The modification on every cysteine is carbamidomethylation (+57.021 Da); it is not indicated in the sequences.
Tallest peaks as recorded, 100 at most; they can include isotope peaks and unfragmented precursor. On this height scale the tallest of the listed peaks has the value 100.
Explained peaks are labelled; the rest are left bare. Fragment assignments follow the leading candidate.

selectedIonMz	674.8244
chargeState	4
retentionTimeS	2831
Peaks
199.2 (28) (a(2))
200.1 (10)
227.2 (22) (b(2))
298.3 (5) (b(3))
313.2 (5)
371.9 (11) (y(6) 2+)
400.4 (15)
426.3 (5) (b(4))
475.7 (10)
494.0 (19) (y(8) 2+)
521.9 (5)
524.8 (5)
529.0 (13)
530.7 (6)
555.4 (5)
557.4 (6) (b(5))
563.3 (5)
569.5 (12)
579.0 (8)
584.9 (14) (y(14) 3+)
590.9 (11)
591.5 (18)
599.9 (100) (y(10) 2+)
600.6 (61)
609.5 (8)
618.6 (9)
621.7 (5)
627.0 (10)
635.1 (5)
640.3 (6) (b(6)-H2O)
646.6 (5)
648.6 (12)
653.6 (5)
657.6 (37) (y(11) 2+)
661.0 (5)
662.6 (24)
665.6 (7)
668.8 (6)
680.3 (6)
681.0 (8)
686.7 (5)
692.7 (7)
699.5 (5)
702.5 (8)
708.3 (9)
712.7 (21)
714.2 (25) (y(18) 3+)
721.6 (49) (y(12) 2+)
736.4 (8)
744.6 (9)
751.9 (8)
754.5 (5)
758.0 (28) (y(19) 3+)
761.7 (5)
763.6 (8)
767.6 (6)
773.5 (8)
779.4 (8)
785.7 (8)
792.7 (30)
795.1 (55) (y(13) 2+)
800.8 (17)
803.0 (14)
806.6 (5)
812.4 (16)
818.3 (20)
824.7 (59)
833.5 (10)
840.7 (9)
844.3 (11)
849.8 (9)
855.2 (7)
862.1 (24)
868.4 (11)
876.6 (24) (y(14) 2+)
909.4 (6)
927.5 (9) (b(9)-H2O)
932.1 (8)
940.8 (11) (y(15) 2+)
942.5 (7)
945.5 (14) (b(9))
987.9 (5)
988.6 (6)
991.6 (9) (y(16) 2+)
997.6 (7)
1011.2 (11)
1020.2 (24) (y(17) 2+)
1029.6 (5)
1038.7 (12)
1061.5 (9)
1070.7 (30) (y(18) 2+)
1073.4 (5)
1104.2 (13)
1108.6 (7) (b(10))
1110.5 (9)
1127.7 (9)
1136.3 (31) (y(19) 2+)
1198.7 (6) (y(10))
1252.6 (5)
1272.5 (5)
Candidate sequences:
1) ILAQMTGTEYM[+15.9949]QDPDEDALRRAR (near certain)
Mods: oxidation on M11
Chemical formula: C111H182N34O40S2
Monoisotopic mass: 2695.2694 Da
Explained intensity: 42%
Bonds covered: 14 of 22
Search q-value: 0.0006
Protein: LIM domain-binding protein 3 isoform X23 (LDB3, A0A6J0UQU4)
Residues: 230-252
Protein's organism: Pogona vitticeps
Order taken from the database: P14-D15, E16-D17, A18-R23

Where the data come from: The material is from Pogona vitticeps. The peptides come from proteins digested with trypsin. Acquisition was done on Orbitrap Fusion Lumos. The fragment scans are low resolution (about ±0.5 m/z).